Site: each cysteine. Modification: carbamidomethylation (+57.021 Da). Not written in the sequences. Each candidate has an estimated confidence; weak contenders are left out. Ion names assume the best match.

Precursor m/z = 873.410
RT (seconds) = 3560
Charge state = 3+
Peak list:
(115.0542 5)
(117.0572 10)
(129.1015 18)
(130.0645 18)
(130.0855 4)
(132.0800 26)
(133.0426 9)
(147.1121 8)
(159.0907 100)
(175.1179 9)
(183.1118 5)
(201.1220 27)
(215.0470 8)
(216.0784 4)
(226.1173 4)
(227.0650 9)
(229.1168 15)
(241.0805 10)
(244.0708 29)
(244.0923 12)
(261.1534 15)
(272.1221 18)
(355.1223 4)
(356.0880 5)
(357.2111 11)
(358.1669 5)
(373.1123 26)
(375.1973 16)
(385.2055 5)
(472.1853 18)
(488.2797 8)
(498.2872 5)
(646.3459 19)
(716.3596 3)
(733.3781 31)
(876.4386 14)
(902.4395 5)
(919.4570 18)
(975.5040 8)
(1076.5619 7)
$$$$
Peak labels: y1 at 147.1121 | y2 at 261.1534 | y3 at 375.1973 | y4 at 488.2797 | y6 at 646.3459 | y7 at 733.3781 | y8 at 919.4570 | b3 at 272.1221 | b4 at 385.2055 | b5 at 498.2872 | y1-NH3 at 130.0855 | y3-NH3 at 358.1669 | y7-NH3 at 716.3596 | a2 at 129.1015 | a4 at 357.2111 | int DI-CO at 201.1220 | int DI at 229.1168 | Imm-W at 159.0907
Proposed peptides: {"VGDIIDIN(deam)EEVEEGWWSGTLNNK": "fair, 80%", "VGDIIDINEEVEEGWWSGTLNNK at M+1": "speculative, 10%"}
Protein match: CD2-associated protein (CD2AP, Q9Y5K6)
Location: 131-153
Protein's organism: Homo sapiens
Precursor neutral mass: 2617.208 Da

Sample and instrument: Species of origin: Homo sapiens. The proteins had been digested by trypsin. Method used for fragmentation: HCD.